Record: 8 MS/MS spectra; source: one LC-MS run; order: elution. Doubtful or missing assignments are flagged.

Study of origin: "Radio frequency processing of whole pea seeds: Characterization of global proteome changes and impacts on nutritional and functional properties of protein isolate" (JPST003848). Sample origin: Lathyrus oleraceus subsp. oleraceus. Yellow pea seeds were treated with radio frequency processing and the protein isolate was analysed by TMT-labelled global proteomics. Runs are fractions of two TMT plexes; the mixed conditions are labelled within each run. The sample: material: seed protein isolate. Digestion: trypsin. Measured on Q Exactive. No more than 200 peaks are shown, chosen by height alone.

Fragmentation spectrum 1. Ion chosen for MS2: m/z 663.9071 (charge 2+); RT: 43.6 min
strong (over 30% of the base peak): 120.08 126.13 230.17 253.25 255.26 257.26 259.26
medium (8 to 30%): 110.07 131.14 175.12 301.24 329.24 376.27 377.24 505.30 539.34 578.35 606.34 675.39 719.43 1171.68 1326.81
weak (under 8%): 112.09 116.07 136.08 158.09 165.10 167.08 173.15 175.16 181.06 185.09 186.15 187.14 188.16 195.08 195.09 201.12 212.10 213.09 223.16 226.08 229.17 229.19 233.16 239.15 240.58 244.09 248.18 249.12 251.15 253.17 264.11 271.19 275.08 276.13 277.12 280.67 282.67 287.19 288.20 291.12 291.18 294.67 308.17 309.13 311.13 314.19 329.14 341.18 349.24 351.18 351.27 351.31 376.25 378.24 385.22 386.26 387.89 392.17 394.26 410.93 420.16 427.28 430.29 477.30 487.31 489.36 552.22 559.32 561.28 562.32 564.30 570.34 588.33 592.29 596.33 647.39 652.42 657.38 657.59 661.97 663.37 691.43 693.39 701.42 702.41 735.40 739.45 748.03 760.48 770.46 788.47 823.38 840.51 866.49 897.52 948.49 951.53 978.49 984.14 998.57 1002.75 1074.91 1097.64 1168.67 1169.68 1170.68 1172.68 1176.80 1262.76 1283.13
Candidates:
* [TMT6plex]-VTGTSLYK[TMT6plex], 0.90
Molecular formula: C55[13C]8H105N11[15N]2O17
Monoisotopic mass: 1325.7960 Da
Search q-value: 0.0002
Assigned peaks:
m/z 126.13: reporter
m/z 131.14: reporter
m/z 136.08: Y immonium
m/z 230.17: intact tag
m/z 301.24: a1
m/z 329.24: b1
m/z 376.27: y1
m/z 430.29: b2
m/z 487.31: b3
m/z 539.34: y2
m/z 570.34: b4-H2O
m/z 647.39: a5
m/z 652.42: y3
m/z 657.38: b5-H2O
m/z 675.39: b5
m/z 739.45: y4
m/z 760.48: a6
m/z 770.46: b6-H2O
m/z 788.47: b6
m/z 840.51: y5
m/z 897.52: y6
m/z 951.53: b7
m/z 998.57: y7
m/z 1326.81: prec

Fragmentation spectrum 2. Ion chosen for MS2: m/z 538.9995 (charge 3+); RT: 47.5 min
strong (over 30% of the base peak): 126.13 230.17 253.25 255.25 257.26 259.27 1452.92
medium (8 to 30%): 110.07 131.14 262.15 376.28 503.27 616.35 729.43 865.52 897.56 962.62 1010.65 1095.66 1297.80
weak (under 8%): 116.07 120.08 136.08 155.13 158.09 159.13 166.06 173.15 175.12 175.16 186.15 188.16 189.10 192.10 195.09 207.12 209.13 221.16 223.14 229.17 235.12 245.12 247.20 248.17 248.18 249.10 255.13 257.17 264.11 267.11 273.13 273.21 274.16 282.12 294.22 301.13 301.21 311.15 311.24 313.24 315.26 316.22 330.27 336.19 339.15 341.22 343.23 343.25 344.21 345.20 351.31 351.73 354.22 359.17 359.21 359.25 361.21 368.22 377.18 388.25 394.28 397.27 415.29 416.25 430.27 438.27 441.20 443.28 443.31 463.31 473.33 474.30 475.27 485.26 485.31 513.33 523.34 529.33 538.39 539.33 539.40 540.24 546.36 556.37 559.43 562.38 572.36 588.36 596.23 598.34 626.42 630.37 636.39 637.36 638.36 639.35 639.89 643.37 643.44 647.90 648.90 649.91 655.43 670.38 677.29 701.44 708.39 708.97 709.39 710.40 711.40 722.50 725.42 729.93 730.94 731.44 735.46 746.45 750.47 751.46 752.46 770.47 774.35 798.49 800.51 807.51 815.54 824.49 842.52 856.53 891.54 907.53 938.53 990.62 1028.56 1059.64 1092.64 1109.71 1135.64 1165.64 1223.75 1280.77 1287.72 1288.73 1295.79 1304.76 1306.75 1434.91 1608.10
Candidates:
* [TMT6plex]-K[TMT6plex]YDLNFK[TMT6plex], 0.80
* another sequence or form, 0.20
Assigned peaks:
m/z 120.08: F immonium
m/z 126.13: reporter
m/z 131.14: reporter
m/z 136.08: Y immonium
m/z 230.17: intact tag
m/z 294.22: b1^2+
m/z 359.25: y1-NH3
m/z 376.28: y1
m/z 523.34: y2
m/z 559.43: a1
m/z 722.50: a2
m/z 750.47: y4
m/z 865.52: b3
m/z 1028.56: y6
m/z 1092.64: b5

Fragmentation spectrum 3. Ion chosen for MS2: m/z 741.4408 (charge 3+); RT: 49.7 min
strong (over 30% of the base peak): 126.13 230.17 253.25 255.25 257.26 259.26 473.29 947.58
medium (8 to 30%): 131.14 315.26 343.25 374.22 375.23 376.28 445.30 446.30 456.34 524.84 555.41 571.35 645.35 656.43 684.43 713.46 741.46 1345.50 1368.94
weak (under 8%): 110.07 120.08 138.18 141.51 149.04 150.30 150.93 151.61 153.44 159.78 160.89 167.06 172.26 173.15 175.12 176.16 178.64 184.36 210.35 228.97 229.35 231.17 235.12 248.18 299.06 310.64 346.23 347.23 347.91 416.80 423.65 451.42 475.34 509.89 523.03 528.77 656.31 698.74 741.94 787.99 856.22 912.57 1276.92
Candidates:
* [TMT6plex]-ILVANTAM[Oxidation]DTDK[TMT6plex]VK[TMT6plex], 0.90
Molecular formula: C89[13C]12H175N20[15N]3O29S
Monoisotopic mass: 2221.2960 Da
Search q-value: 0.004
Assigned peaks:
m/z 126.13: reporter
m/z 131.14: reporter
m/z 230.17: intact tag
m/z 231.17: intact tag M+1
m/z 315.26: a1
m/z 343.25: b1
m/z 376.28: y1
m/z 416.80: y3^2+
m/z 456.34: b2
m/z 475.34: y2
m/z 524.84: y5^2+
m/z 555.41: b3
m/z 912.57: b7

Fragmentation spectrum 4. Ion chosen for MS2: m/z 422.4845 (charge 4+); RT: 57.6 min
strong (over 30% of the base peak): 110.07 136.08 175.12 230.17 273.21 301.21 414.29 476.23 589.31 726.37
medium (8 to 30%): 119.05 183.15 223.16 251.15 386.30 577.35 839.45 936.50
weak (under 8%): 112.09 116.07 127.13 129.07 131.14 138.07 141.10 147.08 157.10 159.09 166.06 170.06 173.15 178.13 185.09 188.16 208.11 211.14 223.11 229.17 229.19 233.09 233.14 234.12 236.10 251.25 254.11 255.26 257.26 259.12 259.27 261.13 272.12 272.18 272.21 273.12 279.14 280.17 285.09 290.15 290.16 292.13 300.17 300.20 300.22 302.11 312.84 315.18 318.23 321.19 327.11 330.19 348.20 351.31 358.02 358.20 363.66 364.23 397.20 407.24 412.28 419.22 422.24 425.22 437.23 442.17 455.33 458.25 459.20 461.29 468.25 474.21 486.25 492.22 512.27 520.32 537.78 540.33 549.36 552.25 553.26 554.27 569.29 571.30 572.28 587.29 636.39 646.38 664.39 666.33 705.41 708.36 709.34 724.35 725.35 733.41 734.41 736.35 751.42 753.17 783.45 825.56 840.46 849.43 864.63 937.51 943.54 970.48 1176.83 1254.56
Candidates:
* [TMT6plex]-ALYSSPIHIWDR, 0.99
Molecular formula: C76[13C]4H120N19[15N]O20
Monoisotopic mass: 1685.9092 Da
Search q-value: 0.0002
Assigned peaks:
m/z 110.07: H immonium
m/z 112.09: R-NH3 immonium
m/z 127.13: reporter
m/z 131.14: reporter
m/z 136.08: Y immonium
m/z 157.10: internal-SP-CO
m/z 159.09: W immonium
m/z 175.12: y1
m/z 183.15: internal-PI-CO
m/z 185.09: internal-SP
m/z 211.14: internal-PI
m/z 223.16: internal-IH-CO
m/z 230.17: intact tag
m/z 251.15: internal-IH
m/z 254.11: internal-SSP-H2O
m/z 272.12: internal-SSP
m/z 272.18: internal-IW-CO
m/z 273.12: y2-NH3
m/z 273.21: a1
m/z 290.15: y2
m/z 300.17: internal-IW
m/z 301.21: b1
m/z 302.11: internal-WD
m/z 312.84: y7^3+
m/z 348.20: internal-PIH
m/z 364.23: internal-IHI
m/z 386.30: a2
m/z 414.29: b2
m/z 437.23: internal-HIW
m/z 459.20: y3-NH3
m/z 461.29: internal-PIHI
m/z 476.23: y3
m/z 512.27: y8^2+
m/z 549.36: a3
m/z 552.25: internal-HIWD
m/z 553.26: internal-HIWD M+1
m/z 571.30: y4-H2O
m/z 572.28: y4-NH3
m/z 577.35: b3
m/z 589.31: y4
m/z 636.39: a4
m/z 646.38: b4-H2O
m/z 664.39: b4
m/z 708.36: y5-H2O
m/z 709.34: y5-NH3
m/z 726.37: y5
m/z 733.41: b5-H2O
m/z 734.41: b5-H2O M+1
m/z 751.42: b5
m/z 839.45: y6
m/z 840.46: y6 M+1
m/z 936.50: y7
m/z 937.51: y7 M+1
m/z 943.54: b7-H2O

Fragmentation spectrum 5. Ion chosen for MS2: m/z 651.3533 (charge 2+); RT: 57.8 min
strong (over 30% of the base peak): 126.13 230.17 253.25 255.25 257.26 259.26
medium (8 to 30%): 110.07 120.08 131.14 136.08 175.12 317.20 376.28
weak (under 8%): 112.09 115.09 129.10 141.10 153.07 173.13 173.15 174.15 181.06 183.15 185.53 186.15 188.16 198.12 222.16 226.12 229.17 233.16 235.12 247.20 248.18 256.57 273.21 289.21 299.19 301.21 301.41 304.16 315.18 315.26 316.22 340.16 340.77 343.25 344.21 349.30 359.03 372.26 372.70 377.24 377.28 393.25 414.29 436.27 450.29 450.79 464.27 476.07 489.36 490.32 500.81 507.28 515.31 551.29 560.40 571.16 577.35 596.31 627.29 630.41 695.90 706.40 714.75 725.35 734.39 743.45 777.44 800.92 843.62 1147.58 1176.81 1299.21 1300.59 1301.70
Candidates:
* [+229.1629]-SFIEAC[+45.9877]K[+229.1629], 0.90
Assigned peaks:
m/z 120.08: F immonium
m/z 126.13: reporter
m/z 131.14: reporter
m/z 230.17: intact tag
m/z 289.21: a1
m/z 317.20: b1
m/z 376.28: y1
m/z 377.28: y1 M+1
m/z 436.27: a2
m/z 464.27: b2
m/z 577.35: b3
m/z 596.31: y3
m/z 706.40: b4
m/z 725.35: y4
m/z 777.44: b5
m/z 1301.70: prec

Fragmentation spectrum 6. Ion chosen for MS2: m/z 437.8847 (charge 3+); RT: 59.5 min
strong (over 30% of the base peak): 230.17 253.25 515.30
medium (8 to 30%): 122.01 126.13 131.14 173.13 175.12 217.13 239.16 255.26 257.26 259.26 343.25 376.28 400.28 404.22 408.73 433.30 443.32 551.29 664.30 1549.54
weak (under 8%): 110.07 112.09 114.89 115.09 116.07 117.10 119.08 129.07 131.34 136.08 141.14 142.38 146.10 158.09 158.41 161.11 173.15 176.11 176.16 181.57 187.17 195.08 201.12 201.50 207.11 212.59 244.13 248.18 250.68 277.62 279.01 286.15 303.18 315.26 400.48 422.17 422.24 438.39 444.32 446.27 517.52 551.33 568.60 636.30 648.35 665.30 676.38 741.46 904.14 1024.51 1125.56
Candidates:
* [+229.1629]-LGDC[+45.9877]PFTQR, 0.90
Assigned peaks:
m/z 112.09: R-NH3 immonium
m/z 126.13: reporter
m/z 131.14: reporter
m/z 158.09: y1-NH3
m/z 175.12: y1
m/z 230.17: intact tag
m/z 286.15: y2-NH3
m/z 303.18: y2
m/z 315.26: a1
m/z 343.25: b1
m/z 400.28: b2
m/z 404.22: y3
m/z 515.30: b3
m/z 551.29: y4
m/z 636.30: a4
m/z 648.35: y5
m/z 664.30: b4
m/z 665.30: b4 M+1

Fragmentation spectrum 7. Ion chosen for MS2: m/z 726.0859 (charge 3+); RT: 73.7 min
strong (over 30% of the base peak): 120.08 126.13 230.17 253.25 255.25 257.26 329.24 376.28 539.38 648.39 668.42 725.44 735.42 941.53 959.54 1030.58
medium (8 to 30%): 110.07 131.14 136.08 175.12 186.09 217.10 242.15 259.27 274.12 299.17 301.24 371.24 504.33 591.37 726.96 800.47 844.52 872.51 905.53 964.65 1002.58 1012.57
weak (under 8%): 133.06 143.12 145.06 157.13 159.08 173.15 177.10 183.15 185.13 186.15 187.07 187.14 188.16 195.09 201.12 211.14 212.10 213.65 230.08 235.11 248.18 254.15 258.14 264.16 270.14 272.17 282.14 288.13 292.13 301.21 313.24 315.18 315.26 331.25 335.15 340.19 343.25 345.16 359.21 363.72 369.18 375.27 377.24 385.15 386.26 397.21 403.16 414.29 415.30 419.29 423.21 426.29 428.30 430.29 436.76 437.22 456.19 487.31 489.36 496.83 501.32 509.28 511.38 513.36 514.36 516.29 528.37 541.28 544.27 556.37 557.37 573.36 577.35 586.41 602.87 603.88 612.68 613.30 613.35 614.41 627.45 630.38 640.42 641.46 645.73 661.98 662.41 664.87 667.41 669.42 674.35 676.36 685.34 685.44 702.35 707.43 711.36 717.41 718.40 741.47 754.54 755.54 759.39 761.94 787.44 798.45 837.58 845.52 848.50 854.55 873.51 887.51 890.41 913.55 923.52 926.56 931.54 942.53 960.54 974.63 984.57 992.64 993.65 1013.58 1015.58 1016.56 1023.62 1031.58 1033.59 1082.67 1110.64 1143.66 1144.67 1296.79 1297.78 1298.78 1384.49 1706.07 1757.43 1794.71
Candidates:
* [TMT6plex]-VPLEGFSALQGISGSQK[TMT6plex], 0.99
Molecular formula: C92[13C]8H164N22[15N]2O29
Monoisotopic mass: 2175.2305 Da
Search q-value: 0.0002
Assigned peaks:
m/z 120.08: F immonium
m/z 126.13: reporter
m/z 131.14: reporter
m/z 145.06: internal-SG
m/z 157.13: internal-AL-CO
m/z 159.08: internal-SA
m/z 183.15: internal-PL-CO
m/z 185.13: internal-AL
m/z 186.09: internal-QG
m/z 187.07: internal-EG
m/z 201.12: internal-IS
m/z 211.14: internal-PL
m/z 217.10: internal-FS-H2O
m/z 230.17: intact tag
m/z 235.11: internal-FS
m/z 242.15: internal-LQ
m/z 258.14: internal-GIS
m/z 274.12: internal-GFS-H2O
m/z 292.13: internal-GFS
m/z 299.17: internal-LQG
m/z 301.24: a1
m/z 329.24: b1
m/z 340.19: internal-PLE
m/z 359.21: y5-H2O^2+
m/z 376.28: y1
m/z 397.21: internal-PLEG
m/z 426.29: b2
m/z 487.31: y2-NH3
m/z 504.33: y2
m/z 511.38: a3
m/z 539.38: b3
m/z 544.27: internal-PLEGF
m/z 573.36: y3-H2O
m/z 591.37: y3
m/z 630.38: y4-H2O
m/z 640.42: a4
m/z 648.39: y4
m/z 668.42: b4
m/z 669.42: b4 M+1
m/z 707.43: b5-H2O
m/z 717.41: y5-H2O
m/z 718.40: y5-NH3
m/z 735.42: y5
m/z 844.52: a6
m/z 845.52: a6 M+1
m/z 848.50: y6
m/z 872.51: b6
m/z 873.51: b6 M+1
m/z 887.51: y7-H2O
m/z 905.53: y7
m/z 931.54: a7
m/z 941.53: b7-H2O
m/z 942.53: b7-H2O M+1
m/z 959.54: b7
m/z 960.54: b7 M+1
m/z 1002.58: a8
m/z 1012.57: b8-H2O
m/z 1013.58: b8-H2O M+1
m/z 1015.58: y8-H2O
m/z 1016.56: y8-NH3
m/z 1030.58: b8
m/z 1031.58: b8 M+1
m/z 1033.59: y8
m/z 1143.66: b9
Likely interfering peptide: [TMT6plex]-ISPTILLDVPR (2+, m/z 726.95): y1 175.12, y2 272.17, y3 371.24, b2 430.29, b5 741.47, b6 854.55, y8 926.56, y9 1023.62, b8 1082.67

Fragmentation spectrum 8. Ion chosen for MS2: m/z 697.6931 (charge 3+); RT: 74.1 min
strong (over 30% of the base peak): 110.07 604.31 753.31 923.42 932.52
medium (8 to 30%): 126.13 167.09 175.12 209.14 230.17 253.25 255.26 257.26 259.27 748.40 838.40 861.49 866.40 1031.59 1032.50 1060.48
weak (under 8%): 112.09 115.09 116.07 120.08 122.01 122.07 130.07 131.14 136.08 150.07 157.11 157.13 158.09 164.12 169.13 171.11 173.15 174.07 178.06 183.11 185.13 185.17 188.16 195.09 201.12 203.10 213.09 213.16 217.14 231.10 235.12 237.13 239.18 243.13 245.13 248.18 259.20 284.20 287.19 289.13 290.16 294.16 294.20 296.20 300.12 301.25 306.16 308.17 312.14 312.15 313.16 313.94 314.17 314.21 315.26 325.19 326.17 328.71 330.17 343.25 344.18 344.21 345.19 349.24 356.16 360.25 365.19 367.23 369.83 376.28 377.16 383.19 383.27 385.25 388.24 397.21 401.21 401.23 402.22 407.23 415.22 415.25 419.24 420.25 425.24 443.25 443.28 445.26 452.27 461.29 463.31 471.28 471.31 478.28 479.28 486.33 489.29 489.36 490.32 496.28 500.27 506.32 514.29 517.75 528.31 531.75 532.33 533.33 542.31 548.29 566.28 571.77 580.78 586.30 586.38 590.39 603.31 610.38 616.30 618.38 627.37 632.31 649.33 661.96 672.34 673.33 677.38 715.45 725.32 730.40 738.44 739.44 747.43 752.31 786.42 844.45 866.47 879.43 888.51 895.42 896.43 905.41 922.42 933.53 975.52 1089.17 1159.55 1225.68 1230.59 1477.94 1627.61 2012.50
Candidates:
* [+229.1629]-GTTDC[+45.9877]LGHVALVTELMR, 0.90
Assigned peaks:
m/z 110.07: H immonium
m/z 112.09: R-NH3 immonium
m/z 126.13: reporter
m/z 131.14: reporter
m/z 157.11: y1-H2O
m/z 157.13: internal-AL-CO
m/z 158.09: y1-NH3
m/z 167.09: internal-GH-CO
m/z 171.11: internal-LG
m/z 175.12: y1
m/z 183.11: internal-VT-H2O
m/z 185.13: internal-AL
m/z 185.17: internal-LV-CO
m/z 195.09: internal-GH
m/z 201.12: internal-VT
m/z 203.10: internal-TT
m/z 209.14: internal-HV-CO
m/z 213.09: internal-TE-H2O
m/z 213.16: internal-LV
m/z 217.14: internal-LM-CO
m/z 230.17: intact tag
m/z 231.10: internal-TE
m/z 237.13: internal-HV
m/z 243.13: internal-EL
m/z 245.13: internal-LM
m/z 259.20: a1
m/z 284.20: internal-VAL
m/z 287.19: b1
m/z 289.13: y2-NH3
m/z 294.16: internal-GHV
m/z 296.20: internal-LVT-H2O
m/z 306.16: y2
m/z 308.17: internal-LGH
m/z 312.15: internal-VTE-H2O
m/z 313.16: internal-VTE-H2O M+1
m/z 314.21: internal-LVT
m/z 326.17: internal-TEL-H2O
m/z 330.17: internal-VTE
m/z 344.18: internal-TEL
m/z 345.19: internal-TEL M+1
m/z 360.25: a2
m/z 365.19: internal-GHVA
m/z 383.27: internal-VALV
m/z 385.25: internal-ALVT
m/z 388.24: b2
m/z 401.23: y3-H2O
m/z 402.22: y3-NH3
m/z 419.24: y3
m/z 420.25: y3 M+1
m/z 443.25: internal-LVTE
m/z 461.29: a3
m/z 489.29: b3
m/z 548.29: y4
m/z 586.30: b4-H2O
m/z 604.31: b4
m/z 632.31: y5-NH3
m/z 649.33: y5
m/z 672.34: b11^2+
m/z 725.32: a5
m/z 730.40: y6-H2O
m/z 748.40: y6
m/z 753.31: b5
m/z 838.40: a6
m/z 861.49: y7
m/z 866.40: b6
m/z 895.42: a7
m/z 896.43: a7 M+1
m/z 905.41: b7-H2O
m/z 923.42: b7
m/z 932.52: y8
m/z 933.53: y8 M+1
m/z 1031.59: y9
m/z 1060.48: b8
m/z 1159.55: b9
m/z 1225.68: y11
m/z 1230.59: b10